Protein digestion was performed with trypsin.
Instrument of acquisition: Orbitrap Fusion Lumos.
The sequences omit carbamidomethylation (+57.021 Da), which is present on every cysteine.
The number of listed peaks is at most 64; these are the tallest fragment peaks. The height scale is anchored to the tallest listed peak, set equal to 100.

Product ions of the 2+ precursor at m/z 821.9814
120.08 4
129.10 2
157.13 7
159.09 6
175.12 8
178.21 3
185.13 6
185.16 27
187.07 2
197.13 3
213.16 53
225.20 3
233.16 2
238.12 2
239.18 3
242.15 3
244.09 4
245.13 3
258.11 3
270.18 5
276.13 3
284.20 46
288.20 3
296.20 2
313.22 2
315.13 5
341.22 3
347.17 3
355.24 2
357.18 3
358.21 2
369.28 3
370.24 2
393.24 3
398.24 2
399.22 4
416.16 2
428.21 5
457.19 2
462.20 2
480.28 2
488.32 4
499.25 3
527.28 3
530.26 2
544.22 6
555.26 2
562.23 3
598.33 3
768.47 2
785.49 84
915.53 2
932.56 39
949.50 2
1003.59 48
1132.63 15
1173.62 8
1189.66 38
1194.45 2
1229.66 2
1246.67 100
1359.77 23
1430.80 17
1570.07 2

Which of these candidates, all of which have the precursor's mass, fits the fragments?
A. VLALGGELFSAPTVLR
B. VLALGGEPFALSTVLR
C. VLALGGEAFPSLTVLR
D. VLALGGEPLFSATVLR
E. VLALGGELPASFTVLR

VLALGGEAFPSLTVLR, listed as C. Matches among the b and y ions: 11 for A, 11 for B, 13 for C, 11 for D and 11 for E.

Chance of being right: 99%
Assigned peaks: 1246.67 y12, 785.49 y7, 213.16 b2, 1003.59 y9, 284.20 b3, 932.56 y8, 1189.66 y11, 185.16 a2, 1359.77 y13, 1430.80 y14, 1132.63 y10, 175.12 y1, 157.13 internal LA-28, 185.13 internal LA, 315.13 internal GGEA, 244.09 internal GGE, 488.32 y4, 120.08 imm(F), 258.11 internal GEA, 245.13 internal FP, 357.18 internal LGGE, 242.15 internal ALG, 288.20 y2, 915.53 y8-17, 1229.66 y12-17, 355.24 internal LALG, 370.24 y3-17, 187.07 internal GE